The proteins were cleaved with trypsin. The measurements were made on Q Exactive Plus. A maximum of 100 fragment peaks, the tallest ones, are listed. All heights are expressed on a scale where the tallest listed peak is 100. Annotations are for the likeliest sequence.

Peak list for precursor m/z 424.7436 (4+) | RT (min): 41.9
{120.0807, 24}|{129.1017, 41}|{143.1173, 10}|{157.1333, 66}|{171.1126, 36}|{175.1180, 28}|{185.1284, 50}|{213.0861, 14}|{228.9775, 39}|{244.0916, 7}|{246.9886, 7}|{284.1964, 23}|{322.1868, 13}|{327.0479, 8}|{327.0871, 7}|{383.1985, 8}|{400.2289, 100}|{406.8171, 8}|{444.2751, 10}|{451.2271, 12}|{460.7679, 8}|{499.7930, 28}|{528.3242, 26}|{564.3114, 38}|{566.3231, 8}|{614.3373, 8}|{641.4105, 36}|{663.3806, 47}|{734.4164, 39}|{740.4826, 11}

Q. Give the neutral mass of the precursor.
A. Applying (m/z − 1.00728) × 4 yields 1694.945 Da.

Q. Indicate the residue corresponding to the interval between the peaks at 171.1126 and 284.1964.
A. The peaks are 113.0838 apart, matching leucine or isoleucine (L/I) with residue mass 113.0841.

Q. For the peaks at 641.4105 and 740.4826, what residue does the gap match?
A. Subtraction gives 99.0721, which matches the residue mass of valine (V) (99.0684).

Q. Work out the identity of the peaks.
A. 400.2289 [y(3)]; 157.1333 [int. AL-CO]; 185.1284 [int. AL]; 641.4105 [y(5)]; 171.1126 [b(2)]; 499.7930 [y(8)-NH3(2+)]; 175.1180 [y(1)]; 528.3242 [y(4)]; 120.0807 [imm F]; 284.1964 [b(3)]; 213.0861 [int. PD]; 740.4826 [y(6)]; 444.2751 [y(7)(2+)]; 143.1173 [a(2)]; 383.1985 [y(3)-NH3]; 614.3373 [y(10)(2+)]; 566.3231 [b(6)]; 244.0916 [int. DQ]

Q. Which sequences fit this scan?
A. VALANPDQFVLKPQR [99%]

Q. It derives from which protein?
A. Glutathione synthetase (gss, P35668), residues 353 to 367; number of other genes with the same peptide: 1.

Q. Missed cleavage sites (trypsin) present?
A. No site was missed.

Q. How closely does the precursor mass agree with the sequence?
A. The expected m/z is 424.7440, making the error -0.9 ppm.

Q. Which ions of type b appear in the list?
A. b2, b3 and b6.